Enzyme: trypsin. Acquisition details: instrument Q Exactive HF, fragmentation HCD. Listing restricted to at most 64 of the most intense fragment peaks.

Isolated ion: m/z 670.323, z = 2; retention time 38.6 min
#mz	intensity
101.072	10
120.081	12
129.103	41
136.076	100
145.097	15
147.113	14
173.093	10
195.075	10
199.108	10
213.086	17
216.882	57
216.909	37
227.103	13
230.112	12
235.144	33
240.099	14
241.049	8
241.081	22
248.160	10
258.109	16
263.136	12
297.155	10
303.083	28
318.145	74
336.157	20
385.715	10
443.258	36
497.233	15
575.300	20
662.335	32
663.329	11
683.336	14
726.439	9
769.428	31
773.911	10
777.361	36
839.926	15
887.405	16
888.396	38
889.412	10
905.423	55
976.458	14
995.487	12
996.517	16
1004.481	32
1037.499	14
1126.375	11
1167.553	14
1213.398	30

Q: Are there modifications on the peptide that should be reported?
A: None.

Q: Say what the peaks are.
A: y1 147.11, y2 248.16, y5 575.30, y6 662.34, y7 777.36, y8 905.42, y9 1004.48, y10 1167.55, b2 173.09, b3 336.16, y1-18 129.10, y8-18 887.41, y8-17 888.40, b3-18 318.15, a2 145.10, internal PT 199.11, imm. Q 101.07, imm. Y 136.08

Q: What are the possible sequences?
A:
1. ATYVQDSPTETK: almost certain, 99%